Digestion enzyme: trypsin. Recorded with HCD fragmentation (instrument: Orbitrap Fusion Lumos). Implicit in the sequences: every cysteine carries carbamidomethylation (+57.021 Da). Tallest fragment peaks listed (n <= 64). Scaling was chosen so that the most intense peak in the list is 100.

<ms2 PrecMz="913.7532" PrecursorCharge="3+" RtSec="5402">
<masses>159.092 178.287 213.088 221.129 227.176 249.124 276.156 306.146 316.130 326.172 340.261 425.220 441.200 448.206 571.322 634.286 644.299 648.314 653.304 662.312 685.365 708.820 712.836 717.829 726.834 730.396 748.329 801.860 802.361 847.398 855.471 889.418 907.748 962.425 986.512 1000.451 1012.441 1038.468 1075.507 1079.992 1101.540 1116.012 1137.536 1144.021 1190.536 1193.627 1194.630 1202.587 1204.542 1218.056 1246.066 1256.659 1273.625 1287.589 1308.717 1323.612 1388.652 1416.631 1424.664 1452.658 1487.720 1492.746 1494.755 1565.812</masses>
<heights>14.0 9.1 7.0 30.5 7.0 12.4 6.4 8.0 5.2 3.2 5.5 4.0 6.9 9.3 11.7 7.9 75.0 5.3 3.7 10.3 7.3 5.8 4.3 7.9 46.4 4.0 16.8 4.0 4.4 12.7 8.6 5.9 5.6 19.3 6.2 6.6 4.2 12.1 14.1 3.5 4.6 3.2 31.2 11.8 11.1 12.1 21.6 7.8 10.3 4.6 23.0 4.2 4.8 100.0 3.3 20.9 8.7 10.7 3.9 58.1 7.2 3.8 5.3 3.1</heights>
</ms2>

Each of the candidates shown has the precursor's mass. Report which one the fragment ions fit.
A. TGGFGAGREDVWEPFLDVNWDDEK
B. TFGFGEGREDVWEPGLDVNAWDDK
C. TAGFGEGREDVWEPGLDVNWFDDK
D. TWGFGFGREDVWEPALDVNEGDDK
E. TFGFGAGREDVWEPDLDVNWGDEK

Candidate E, TFGFGAGREDVWEPDLDVNWGDEK.

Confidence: confident
Marked peaks: 159.092 is W immonium, 213.088 is int. PD, 221.129 is a2, 249.124 is b2, 276.156 is y2, 306.146 is b3, 316.130 is int. WE, 326.172 is int. PDL, 441.200 is int. PDLD, 448.206 is y4, 634.286 is y5, 644.299 is y11^2, 653.304 is b12-H2O^2, 662.312 is b12^2, 708.820 is y12^2, 717.829 is b13-H2O^2, 726.834 is b13^2, 748.329 is y6, 801.860 is y13^2, 802.361 is y13^2 M+1, 847.398 is y7, 889.418 is b16^2, 907.748 is parent-H2O^3, 962.425 is y8, 1038.468 is b10, 1075.507 is y9, 1079.992 is y18^2, 1137.536 is b11, 1144.021 is y20^2, 1190.536 is y10, 1246.066 is y22^2, 1287.589 is y11, 1323.612 is b12, 1416.631 is y12, 1424.664 is a13, 1452.658 is b13